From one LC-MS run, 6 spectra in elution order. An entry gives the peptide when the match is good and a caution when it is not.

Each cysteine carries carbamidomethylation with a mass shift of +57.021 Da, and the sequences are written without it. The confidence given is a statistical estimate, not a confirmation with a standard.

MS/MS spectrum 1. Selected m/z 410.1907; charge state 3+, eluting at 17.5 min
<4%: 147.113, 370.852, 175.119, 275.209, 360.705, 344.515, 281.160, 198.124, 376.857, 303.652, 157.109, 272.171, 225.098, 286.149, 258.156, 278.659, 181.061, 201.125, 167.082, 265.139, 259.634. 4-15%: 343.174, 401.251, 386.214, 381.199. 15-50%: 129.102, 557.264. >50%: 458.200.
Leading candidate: RGEDVETS[+79.9663]KK
Certainty: tentative, 50%
Runners-up: RGEDVET[+79.9663]SKK (tentative, 45%)
Same sequence; the site is what is uncertain.
Measured neutral mass: 1227.550 Da
Labelled peaks for the leading candidate: [(147.113, "y1"), (275.209, "y2"), (343.174, "b3"), (458.200, "b4"), (557.264, "b5"), (129.102, "y1-18")]

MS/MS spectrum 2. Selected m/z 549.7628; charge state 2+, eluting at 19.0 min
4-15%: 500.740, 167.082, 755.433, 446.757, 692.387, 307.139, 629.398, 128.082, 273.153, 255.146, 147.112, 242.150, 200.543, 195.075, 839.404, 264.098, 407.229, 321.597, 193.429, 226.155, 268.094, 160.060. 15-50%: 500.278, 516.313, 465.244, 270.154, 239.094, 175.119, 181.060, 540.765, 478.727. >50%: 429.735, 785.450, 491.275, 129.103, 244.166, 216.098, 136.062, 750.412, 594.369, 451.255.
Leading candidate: SQSS[+79.9663]LSGKPK
Certainty: tentative, 60%
Runners-up: SQS[+79.9663]SLSGKPK (doubtful, 35%)
Same sequence; the site is what is uncertain.
Measured neutral mass: 1097.511 Da
Labelled peaks for the leading candidate: [(147.112, "y1"), (244.166, "y2"), (516.313, "y5"), (629.398, "y6"), (216.098, "b2"), (129.103, "y1-18"), (226.155, "y2-18"), (785.450, "y8-98")]

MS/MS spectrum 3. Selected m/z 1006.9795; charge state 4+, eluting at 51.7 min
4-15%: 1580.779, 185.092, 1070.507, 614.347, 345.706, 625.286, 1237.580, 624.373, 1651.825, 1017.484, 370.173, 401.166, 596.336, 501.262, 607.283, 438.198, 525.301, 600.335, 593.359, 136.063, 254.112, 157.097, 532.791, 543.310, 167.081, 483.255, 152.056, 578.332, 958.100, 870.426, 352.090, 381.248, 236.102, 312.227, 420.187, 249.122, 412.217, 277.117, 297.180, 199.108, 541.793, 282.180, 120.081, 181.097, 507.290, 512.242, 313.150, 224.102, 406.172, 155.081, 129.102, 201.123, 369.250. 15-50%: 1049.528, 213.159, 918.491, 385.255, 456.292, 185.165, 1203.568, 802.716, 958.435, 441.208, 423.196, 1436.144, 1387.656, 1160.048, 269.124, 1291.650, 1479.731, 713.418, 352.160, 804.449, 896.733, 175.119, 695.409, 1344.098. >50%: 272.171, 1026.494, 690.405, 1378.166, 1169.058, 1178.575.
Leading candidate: IVVGSSVAPGNTAPSPSS[+79.9663]PTSPTSDATTSLEMNNPHAIPR
Certainty: tentative, 60%
Runners-up: IVVGSSVAPGNTAPSPSSPTS[+79.9663]PTSDATTSLEMNNPHAIPR (doubtful, 20%); IVVGSSVAPGNTAPS[+79.9663]PSSPTSPTSDATTSLEMNNPHAIPR (doubtful, 15%)
Same sequence; the site is what is uncertain.
Measured neutral mass: 4023.889 Da
Labelled peaks for the leading candidate: [(175.119, "y1"), (272.171, "y2"), (385.255, "y3"), (456.292, "y4"), (593.359, "y5"), (297.180, "y5^2"), (690.405, "y6"), (345.706, "y6^2"), (804.449, "y7"), (918.491, "y8"), (1049.528, "y9"), (1178.575, "y10"), (1291.650, "y11"), (1479.731, "y13"), (1580.779, "y14"), (1651.825, "y15"), (1026.494, "y19^2"), (1169.058, "y22^2"), (896.733, "y25^3"), (958.100, "y27^3"), (213.159, "b2"), (312.227, "b3"), (369.250, "b4"), (543.310, "b6"), (713.418, "b8"), (1017.484, "y19-18^2"), (1160.048, "y22-18^2"), (1203.568, "y23-98^2"), (1387.656, "y27-98^2"), (525.301, "b6-18"), (624.373, "b7-18"), (695.409, "b8-18"), (185.165, "a2"), (129.102, "internal VG-28"), (155.081, "internal PG"), (157.097, "internal VG"), (167.081, "internal PS-18"), (181.097, "internal PT-18"), (185.092, "internal PS"), (199.108, "internal PT"), (201.123, "internal SL"), (269.124, "internal PGN"), (282.180, "internal AIP"), (352.090, "internal PSS[+79.9663]"), (370.173, "internal PGNT"), (401.166, "internal PTSD"), (441.208, "internal PGNTA"), (958.435, "y27^3 iso1")]

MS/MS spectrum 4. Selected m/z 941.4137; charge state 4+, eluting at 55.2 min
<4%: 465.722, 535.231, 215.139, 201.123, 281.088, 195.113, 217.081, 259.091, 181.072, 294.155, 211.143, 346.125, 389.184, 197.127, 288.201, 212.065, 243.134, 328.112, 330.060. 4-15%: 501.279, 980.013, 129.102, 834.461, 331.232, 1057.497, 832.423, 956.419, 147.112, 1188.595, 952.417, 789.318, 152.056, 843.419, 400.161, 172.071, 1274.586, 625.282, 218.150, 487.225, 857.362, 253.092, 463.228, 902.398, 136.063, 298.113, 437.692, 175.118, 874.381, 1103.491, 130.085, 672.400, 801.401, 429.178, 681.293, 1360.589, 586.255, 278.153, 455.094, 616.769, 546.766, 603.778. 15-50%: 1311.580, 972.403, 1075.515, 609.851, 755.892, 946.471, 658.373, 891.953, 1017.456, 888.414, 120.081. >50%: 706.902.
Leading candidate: NGGS[+79.9663]FEDDLSLGAEANHLHESDAQIENCNNILAK
Certainty: tentative, 50%
Runners-up: NGGSFEDDLS[+79.9663]LGAEANHLHESDAQIENCNNILAK (doubtful, 35%); another sequence or form (doubtful, 15%)
Same sequence; the site is what is uncertain.
Measured neutral mass: 3761.626 Da
Labelled peaks for the leading candidate: [(147.112, "y1"), (218.150, "y2"), (331.232, "y3"), (672.400, "y6"), (832.423, "y7"), (946.471, "y8"), (1075.515, "y9"), (1188.595, "y10"), (1274.586, "y23^2"), (172.071, "b2"), (129.102, "y1-18"), (130.085, "y1-17"), (201.123, "y2-17"), (1057.497, "y9-18"), (212.065, "b3-17"), (298.113, "b4-98"), (120.081, "imm F")]

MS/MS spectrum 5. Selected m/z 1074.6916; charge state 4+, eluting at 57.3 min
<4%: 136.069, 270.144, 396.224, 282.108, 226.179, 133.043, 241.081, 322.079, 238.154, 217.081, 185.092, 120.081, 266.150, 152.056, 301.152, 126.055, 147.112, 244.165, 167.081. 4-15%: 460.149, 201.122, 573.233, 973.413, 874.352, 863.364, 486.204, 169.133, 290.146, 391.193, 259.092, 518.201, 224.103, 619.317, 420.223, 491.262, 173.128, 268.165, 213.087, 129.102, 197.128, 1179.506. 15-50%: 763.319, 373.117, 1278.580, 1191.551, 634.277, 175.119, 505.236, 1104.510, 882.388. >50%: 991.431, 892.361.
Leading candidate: LSSSEETESTQCCPGS[+79.9663]PVAQTESPCDLSSIVEEENTDR
Certainty: tentative, 50%
Runners-up: LSSSEETESTQCCPGSPVAQTES[+79.9663]PCDLSSIVEEENTDR (doubtful, 30%); LSSSEETESTQCCPGSPVAQT[+79.9663]ESPCDLSSIVEEENTDR (doubtful, 5%); another sequence or form (doubtful, 15%)
Same sequence; the site is what is uncertain.
Measured neutral mass: 4294.737 Da
Labelled peaks for the leading candidate: [(175.119, "y1"), (290.146, "y2"), (391.193, "y3"), (505.236, "y4"), (634.277, "y5"), (763.319, "y6"), (892.361, "y7"), (991.431, "y8"), (1104.510, "y9"), (1191.551, "y10"), (1278.580, "y11"), (882.388, "y15^2"), (201.122, "b2"), (863.364, "b8"), (1179.506, "b11"), (874.352, "y7-18"), (973.413, "y8-18"), (270.144, "b3-18"), (173.128, "a2"), (167.081, "internal SP-18"), (169.133, "internal PV-28"), (185.092, "internal SP"), (197.128, "internal PV"), (217.081, "internal SE"), (241.081, "internal EE-18"), (259.092, "internal EE"), (268.165, "internal PVA"), (301.152, "internal AQT"), (322.079, "internal PGS[+79.9663]"), (373.117, "internal PCD"), (396.224, "internal PVAQ"), (460.149, "internal SPCD"), (486.204, "internal PCDL"), (518.201, "internal PGS[+79.9663]PV"), (573.233, "internal PCDLS"), (133.043, "imm C(cam)")]

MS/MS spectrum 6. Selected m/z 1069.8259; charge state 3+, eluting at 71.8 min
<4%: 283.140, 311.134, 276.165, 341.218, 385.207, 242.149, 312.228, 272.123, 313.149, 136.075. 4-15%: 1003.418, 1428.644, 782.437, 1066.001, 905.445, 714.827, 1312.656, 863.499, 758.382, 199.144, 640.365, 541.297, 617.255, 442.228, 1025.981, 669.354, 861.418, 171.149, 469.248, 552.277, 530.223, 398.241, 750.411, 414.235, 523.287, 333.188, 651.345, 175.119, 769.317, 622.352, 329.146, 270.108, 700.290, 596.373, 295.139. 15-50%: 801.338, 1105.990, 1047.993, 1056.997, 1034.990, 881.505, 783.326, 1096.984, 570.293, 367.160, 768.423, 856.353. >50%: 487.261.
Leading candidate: VVLGDGVQLPPGDYSTT[+79.9663]PGGTLFSTT[+79.9663]PGGTR
Certainty: tentative, 45%
Runners-up: VVLGDGVQLPPGDYS[+79.9663]TTPGGTLFSTT[+79.9663]PGGTR (doubtful, 30%); VVLGDGVQLPPGDYST[+79.9663]TPGGTLFSTT[+79.9663]PGGTR (doubtful, 10%); VVLGDGVQLPPGDY[+79.9663]STTPGGTLFSTT[+79.9663]PGGTR (doubtful, 10%)
Same sequence; the site is what is uncertain.
Measured neutral mass: 3206.456 Da
Labelled peaks for the leading candidate: [(175.119, "y1"), (276.165, "y2"), (333.188, "y3"), (487.261, "y5"), (769.317, "y7"), (856.353, "y8"), (1003.418, "y9"), (1428.644, "y14"), (714.827, "y14^2"), (199.144, "b2"), (312.228, "b3"), (541.297, "b6"), (640.365, "b7"), (768.423, "b8"), (881.505, "b9"), (469.248, "y5-18"), (570.293, "y6-98"), (758.382, "y8-98"), (905.445, "y9-98"), (523.287, "b6-18"), (622.352, "b7-18"), (750.411, "b8-18"), (863.499, "b9-18"), (171.149, "a2"), (242.149, "internal QL"), (270.108, "internal PGD"), (272.123, "internal DGV"), (313.149, "internal PGGT"), (329.146, "internal GDGV"), (341.218, "internal VQL"), (367.160, "internal PPGD"), (385.207, "internal VLGD"), (398.241, "internal GVQL"), (530.223, "internal PPGDY"), (617.255, "internal PPGDYS"), (136.075, "imm Y")]

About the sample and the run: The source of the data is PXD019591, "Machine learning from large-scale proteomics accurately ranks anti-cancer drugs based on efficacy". The sample originates from Homo sapiens. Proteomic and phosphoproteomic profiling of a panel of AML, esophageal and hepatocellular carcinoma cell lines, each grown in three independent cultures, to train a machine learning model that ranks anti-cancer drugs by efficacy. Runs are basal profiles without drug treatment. Sample details: material: cancer cell line. Protease: trypsin. The instrument was Q Exactive Plus.